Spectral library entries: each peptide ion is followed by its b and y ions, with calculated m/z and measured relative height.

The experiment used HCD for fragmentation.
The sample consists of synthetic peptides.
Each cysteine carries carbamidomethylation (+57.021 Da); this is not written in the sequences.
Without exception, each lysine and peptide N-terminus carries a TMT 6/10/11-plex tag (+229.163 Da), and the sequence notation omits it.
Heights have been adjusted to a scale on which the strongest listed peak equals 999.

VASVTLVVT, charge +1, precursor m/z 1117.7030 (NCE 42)
899.576,40 [b7]
800.508,160 [b6]
687.424,679 [b5]
586.376,480 [b4]
487.308,999 [b3]
400.276,569 [b2]
329.239,569 [b1]

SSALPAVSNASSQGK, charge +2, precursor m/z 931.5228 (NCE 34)
1486.770,10 [b14]
1458.811,10 [y13]
1387.774,20 [y12]
1274.690,340 [y11]
1214.658,10 [b11]
1177.637,50 [y10]
1127.626,30 [b10]
1106.600,90 [y9]
1056.589,40 [b9]
1007.532,220 [y8]
942.546,30 [b8]
920.500,80 [y7]
855.514,90 [b7]
806.457,110 [y6]
756.445,170 [b6]
735.420,190 [y5]
685.408,50 [b5]
648.388,160 [y4]
637.849,20 [y11++]
588.355,699 [b4]
561.356,160 [y3]
475.271,999 [b3]
433.297,220 [y2]
404.234,360 [b2]
376.276,130 [y1]
317.202,140 [b1]

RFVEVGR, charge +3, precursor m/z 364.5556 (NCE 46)
706.388,110 [y6]
632.408,20 [b3]
559.320,150 [y5]
533.340,30 [b2]
460.251,340 [y4]
386.271,90 [b1]
381.229,100 [b4++]
331.209,589 [y3]
316.708,60 [b3++]
267.173,140 [b2++]
232.140,490 [y2]
193.639,539 [b1++]
175.119,999 [y1]

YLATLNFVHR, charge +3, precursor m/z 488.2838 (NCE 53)
678.402,60 [b4]
672.358,40 [y5]
577.355,300 [b3]
558.315,40 [y4]
506.318,579 [b2]
411.246,100 [y3]
393.234,999 [b1]
312.178,160 [y2]
175.119,460 [y1]
156.593,20 [y2++]